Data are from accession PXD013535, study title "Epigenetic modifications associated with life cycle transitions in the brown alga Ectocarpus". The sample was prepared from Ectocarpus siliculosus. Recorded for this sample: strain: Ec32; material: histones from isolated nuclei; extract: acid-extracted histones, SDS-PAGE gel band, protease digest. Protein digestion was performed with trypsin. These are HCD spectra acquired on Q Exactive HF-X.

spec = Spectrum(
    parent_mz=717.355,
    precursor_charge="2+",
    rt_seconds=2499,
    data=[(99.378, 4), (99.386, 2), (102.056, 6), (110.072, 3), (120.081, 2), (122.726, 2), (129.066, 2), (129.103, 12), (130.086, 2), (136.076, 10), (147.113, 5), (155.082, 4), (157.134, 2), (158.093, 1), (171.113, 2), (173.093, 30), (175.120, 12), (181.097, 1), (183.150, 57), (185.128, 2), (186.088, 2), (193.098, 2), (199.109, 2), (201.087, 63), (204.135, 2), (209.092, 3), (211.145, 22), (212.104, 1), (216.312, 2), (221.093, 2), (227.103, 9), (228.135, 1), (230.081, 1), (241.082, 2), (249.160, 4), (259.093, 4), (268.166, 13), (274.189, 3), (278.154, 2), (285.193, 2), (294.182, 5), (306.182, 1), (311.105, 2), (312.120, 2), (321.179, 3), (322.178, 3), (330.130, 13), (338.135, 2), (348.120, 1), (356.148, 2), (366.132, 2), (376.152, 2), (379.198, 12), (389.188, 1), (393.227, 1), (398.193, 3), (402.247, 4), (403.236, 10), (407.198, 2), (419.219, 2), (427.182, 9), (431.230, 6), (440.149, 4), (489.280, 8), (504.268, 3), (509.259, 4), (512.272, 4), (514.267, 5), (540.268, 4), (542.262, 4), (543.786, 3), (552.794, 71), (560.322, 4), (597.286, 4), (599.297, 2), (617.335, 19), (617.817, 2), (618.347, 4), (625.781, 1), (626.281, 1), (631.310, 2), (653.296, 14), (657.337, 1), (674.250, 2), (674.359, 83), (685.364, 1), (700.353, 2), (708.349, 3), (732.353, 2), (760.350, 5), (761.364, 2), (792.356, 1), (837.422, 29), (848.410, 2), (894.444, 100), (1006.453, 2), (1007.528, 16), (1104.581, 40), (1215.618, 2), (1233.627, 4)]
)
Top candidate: AEEPIGYGGASGAVR [very high]
Modifications: none
Chemical formula: C61H96N18O22
Monoisotopic mass: 1432.6947 Da
Protein's organism: Ectocarpus siliculosus
Order taken from the database: A1-E2, G12-A13
Fragment matches: 102.056 E immonium, 129.066 int. GA, 136.076 Y immonium, 158.093 y1-NH3, 171.113 int. IG, 173.093 a2, 175.120 y1, 183.150 int. PI-CO, 186.088 int. GGA, 193.098 int. GY-CO, 199.109 int. EP-CO, 201.087 b2, 209.092 int. EP-H2O, 211.145 int. PI, 221.093 int. GY, 227.103 int. EP, 228.135 int. GAV, 241.082 int. EE-H2O, 259.093 int. EE, 268.166 int. PIG, 274.189 y2, 312.120 b3-H2O, 330.130 b3, 338.135 int. EEP-H2O, 356.148 int. EEP, 402.247 y4, 419.219 y9++, 427.182 b4, 431.230 int. PIGY, 489.280 y5, 504.268 y11++, 512.272 a5, 540.268 b5, 543.786 y12-H2O++, 552.794 y12++, 560.322 y6, 597.286 b6, 617.335 y7, 657.337 y8-NH3, 674.359 y8, 708.349 precursor-H2O++, 732.353 a7, 760.350 b7, 837.422 y9, 894.444 y10, 1007.528 y11, 1104.581 y12, 1215.618 y13-H2O, 1233.627 y13